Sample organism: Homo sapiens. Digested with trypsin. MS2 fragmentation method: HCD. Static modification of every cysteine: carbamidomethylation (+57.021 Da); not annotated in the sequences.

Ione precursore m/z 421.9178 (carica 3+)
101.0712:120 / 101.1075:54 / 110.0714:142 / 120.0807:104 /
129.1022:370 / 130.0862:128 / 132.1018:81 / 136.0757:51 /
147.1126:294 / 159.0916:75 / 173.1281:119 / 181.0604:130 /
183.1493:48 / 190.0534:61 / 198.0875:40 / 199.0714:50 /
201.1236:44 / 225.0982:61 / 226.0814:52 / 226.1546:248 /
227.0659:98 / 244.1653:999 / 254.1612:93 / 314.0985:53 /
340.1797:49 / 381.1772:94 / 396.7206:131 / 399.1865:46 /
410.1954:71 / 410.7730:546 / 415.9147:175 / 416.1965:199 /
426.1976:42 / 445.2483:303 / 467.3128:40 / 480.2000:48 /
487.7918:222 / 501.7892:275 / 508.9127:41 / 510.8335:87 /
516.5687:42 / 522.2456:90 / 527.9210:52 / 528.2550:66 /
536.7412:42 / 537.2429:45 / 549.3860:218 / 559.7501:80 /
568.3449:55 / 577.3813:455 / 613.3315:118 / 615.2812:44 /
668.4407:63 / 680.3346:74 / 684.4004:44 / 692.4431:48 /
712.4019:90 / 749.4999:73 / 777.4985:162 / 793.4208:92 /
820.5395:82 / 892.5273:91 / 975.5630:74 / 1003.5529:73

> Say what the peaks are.
147.1126 y1 | 244.1653 y2 | 820.5395 y7 | 410.7730 y7²⁺ | 467.3128 y8²⁺ | 510.8335 y9²⁺ | 568.3449 y10²⁺ | 129.1022 y1-H2O | 130.0862 y1-NH3 | 226.1546 y2-H2O | 226.0814 b2-H2O | 227.0659 b2-NH3 | 314.0985 b3-NH3 | 426.1976 b4-H2O | 680.3346 b6-NH3 | 340.1797 b6-H2O²⁺ | 793.4208 b7-NH3 | 396.7206 b7-H2O²⁺ | 445.2483 b8-H2O²⁺ | 1003.5529 b9-NH3 | 501.7892 b9-H2O²⁺ | 101.0712 a1 | 415.9147 precursor-H2O³⁺ | 173.1281 int. SL-CO | 201.1236 int. SL | 254.1612 int. PR | 577.3813 int. PRLPI | 101.1075 imm(K)

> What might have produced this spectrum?
QDSLPRLPIPK (prob. 99%)